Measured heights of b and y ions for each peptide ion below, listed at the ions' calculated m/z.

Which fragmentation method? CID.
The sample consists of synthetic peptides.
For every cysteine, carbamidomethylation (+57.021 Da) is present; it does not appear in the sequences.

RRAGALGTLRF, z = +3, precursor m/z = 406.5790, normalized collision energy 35
157.108 [9] [b2++]
161.597 [1] [y2++]
166.086 [16] [y1]
192.627 [2] [b3++]
221.138 [6] [b4++]
256.656 [10] [b5++]
268.663 [3] [y4++]
297.174 [1] [y5++]
313.198 [14] [b6++]
313.210 [14] [b2]
322.187 [7] [y2]
341.709 [9] [b7++]
384.247 [19] [b3]
389.235 [11] [y7++]
392.233 [100] [b8++]
417.745 [1] [y8++]
435.271 [61] [y3]
441.268 [2] [b4]
448.775 [71] [b9++]
453.264 [12] [y9++]
512.305 [1] [b5]
531.314 [2] [y10++]
536.319 [25] [y4]
593.341 [82] [y5]
625.389 [1] [b6]
682.411 [1] [b7]
706.425 [9] [y6]
777.462 [2] [y7]
783.458 [1] [b8]
834.483 [3] [y8]
896.542 [1] [b9]
905.520 [5] [y9]

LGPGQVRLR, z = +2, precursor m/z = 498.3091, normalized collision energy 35
171.113 [2] [b2]
175.119 [24] [y1]
268.166 [1] [b3]
272.190 [1] [y4++]
288.203 [15] [y2]
325.187 [1] [b4]
336.219 [2] [y5++]
354.711 [2] [b7++]
364.730 [3] [y6++]
411.253 [7] [b8++]
413.256 [100] [y7++]
441.767 [76] [y8++]
444.304 [8] [y3]
453.246 [3] [b5]
543.373 [7] [y4]
552.314 [2] [b6]
671.431 [2] [y5]
708.415 [20] [b7]
728.453 [6] [y6]
821.499 [33] [b8]
825.505 [3] [y7]
882.527 [2] [y8]

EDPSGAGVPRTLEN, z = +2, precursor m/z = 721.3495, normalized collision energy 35
245.077 [1] [b2]
262.103 [1] [y2]
342.130 [1] [b3]
375.187 [1] [y3]
429.162 [1] [b4]
443.243 [1] [y8++]
476.235 [1] [y4]
478.762 [1] [y9++]
483.736 [1] [b10++]
486.183 [2] [b5]
507.272 [1] [y10++]
550.788 [1] [y11++]
557.220 [14] [b6]
590.801 [19] [b12++]
599.315 [100] [y12++]
614.242 [4] [b7]
632.336 [2] [y5]
655.323 [16] [b13++]
656.828 [1] [y13++]
713.310 [22] [b8]
729.389 [99] [y6]
810.363 [1] [b9]
828.457 [6] [y7]
885.479 [31] [y8]
956.516 [6] [y9]
966.464 [2] [b10]
1013.537 [7] [y10]
1067.512 [1] [b11]
1100.569 [2] [y11]
1180.596 [4] [b12]
1197.622 [2] [y12]
1309.638 [1] [b13]
1312.649 [1] [y13]

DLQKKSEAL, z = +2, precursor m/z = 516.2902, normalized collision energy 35
203.139 [8] [y2]
229.118 [15] [b2]
243.140 [1] [b4++]
274.158 [1] [y5++]
307.187 [1] [b5++]
332.182 [1] [y3]
338.205 [1] [y6++]
350.703 [1] [b6++]
357.177 [7] [b3]
402.235 [20] [y7++]
415.224 [5] [b7++]
419.214 [3] [y4]
450.743 [14] [b8++]
458.777 [100] [y8++]
485.272 [1] [b4]
547.309 [21] [y5]
613.367 [6] [b5]
675.404 [42] [y6]
700.399 [4] [b6]
803.462 [13] [y7]
829.441 [9] [b7]
900.479 [4] [b8]
916.546 [1] [y8]

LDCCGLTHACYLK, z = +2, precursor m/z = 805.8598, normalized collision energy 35
229.118 [1] [b2]
260.197 [2] [y2]
389.149 [5] [b3]
396.197 [1] [y6++]
423.260 [6] [y3]
479.199 [1] [b8++]
503.263 [1] [y8++]
531.774 [2] [y9++]
549.180 [2] [b4]
583.291 [16] [y4]
594.733 [2] [b10++]
606.201 [4] [b5]
611.789 [3] [y10++]
654.328 [23] [y5]
676.265 [7] [b11++]
691.804 [100] [y11++]
719.285 [7] [b6]
732.807 [3] [b12++]
749.318 [21] [y12++]
791.387 [26] [y6]
820.333 [2] [b7]
892.435 [40] [y7]
957.392 [10] [b8]
1005.519 [8] [y8]
1028.429 [15] [b9]
1062.540 [27] [y9]
1188.459 [7] [b10]
1222.571 [12] [y10]
1351.523 [10] [b11]
1382.601 [2] [y11]
1464.607 [16] [b12]
1497.628 [1] [y12]

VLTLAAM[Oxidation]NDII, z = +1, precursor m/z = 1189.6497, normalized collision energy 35
360.213 [1] [y3]
427.292 [1] [b4]
474.256 [1] [y4]
498.329 [2] [b5]
569.366 [3] [b6]
621.291 [6] [y5]
692.328 [8] [y6]
716.401 [9] [b7]
763.365 [7] [y7]
830.444 [7] [b8]
876.450 [7] [y8]
945.471 [62] [b9]
977.497 [18] [y9]
1058.555 [100] [b10]
1090.581 [1] [y10]

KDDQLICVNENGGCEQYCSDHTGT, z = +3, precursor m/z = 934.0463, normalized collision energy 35
278.135 [1] [y3]
309.130 [1] [y6++]
357.195 [3] [b6++]
359.156 [2] [b3]
389.145 [1] [y7++]
415.194 [3] [y4]
437.210 [1] [b7++]
487.215 [3] [b4]
530.221 [4] [y5]
534.706 [1] [y9++]
599.227 [7] [y10++]
600.299 [14] [b5]
608.287 [4] [b10++]
617.253 [20] [y6]
665.309 [1] [b11++]
679.243 [4] [y11++]
693.820 [2] [b12++]
707.754 [3] [y12++]
713.383 [89] [b6]
722.330 [2] [b13++]
736.264 [10] [y13++]
777.283 [29] [y7]
793.286 [17] [y14++]
802.346 [5] [b14++]
857.807 [12] [y15++]
866.867 [7] [b15++]
873.413 [18] [b7]
914.828 [51] [y16++]
940.346 [12] [y8]
964.363 [15] [y17++]
972.482 [38] [b8]
1012.428 [18] [b17++]
1044.378 [100] [y18++]
1068.405 [12] [y9]
1086.525 [11] [b9]
1092.443 [12] [b18++]
1100.920 [20] [y19++]
1135.959 [3] [b19++]
1157.462 [5] [y20++]
1193.473 [4] [b20++]
1197.448 [9] [y10]
1215.567 [9] [b10]
1221.491 [3] [y21++]
1262.002 [10] [b21++]
1279.005 [1] [y22++]
1312.526 [3] [b22++]
1329.610 [7] [b11]
1336.518 [1] [y23++]
1341.037 [2] [b23++]
1357.478 [3] [y11]
1386.632 [3] [b12]
1414.500 [4] [y12]
1443.653 [3] [b13]
1471.521 [7] [y13]
1585.564 [4] [y14]
1603.684 [1] [b14]
1714.607 [1] [y15]
1732.727 [1] [b15]
1828.650 [1] [y16]
1860.785 [1] [b16]